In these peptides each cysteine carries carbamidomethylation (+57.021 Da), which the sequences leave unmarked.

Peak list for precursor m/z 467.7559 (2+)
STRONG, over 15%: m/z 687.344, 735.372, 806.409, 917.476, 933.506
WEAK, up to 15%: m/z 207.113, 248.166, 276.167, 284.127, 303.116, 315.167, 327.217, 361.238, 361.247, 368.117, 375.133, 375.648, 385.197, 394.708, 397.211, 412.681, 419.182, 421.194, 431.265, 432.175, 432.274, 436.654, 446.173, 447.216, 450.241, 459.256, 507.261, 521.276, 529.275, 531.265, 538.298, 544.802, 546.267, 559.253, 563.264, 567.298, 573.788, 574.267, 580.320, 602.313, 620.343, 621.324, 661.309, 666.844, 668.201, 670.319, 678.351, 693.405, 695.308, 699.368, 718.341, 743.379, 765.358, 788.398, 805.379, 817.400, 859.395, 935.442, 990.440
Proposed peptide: KADVCLTK, probability 0.99
Modifications: only the fixed ones
Chemical formula: C39H71N11O13S
Monoisotopic mass: 933.4954 Da
Precursor mass error: +2.0 ppm
Share of listed intensity explained: 46%
Measured neutral mass: 933.497 Da
Stretches of unproven order: none
Explained peaks: 315.17 (b3), 361.25 (y3), 375.13 (DVC internal), 397.21 (b4-NH3), 446.17 (ADVC internal), 521.28 (y4), 574.27 (b5), 620.34 (y5), 670.32 (b6-NH3), 687.34 (b6), 718.34 (y6-NH3), 735.37 (y6), 788.40 (b7), 806.41 (y7)

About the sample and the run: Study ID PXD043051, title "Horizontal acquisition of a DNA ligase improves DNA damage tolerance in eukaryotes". The material is from Adineta vaga. Experimental condition: material: whole animal soluble protein extract. Enzyme: trypsin. Mass spectrometer used: timsTOF Pro.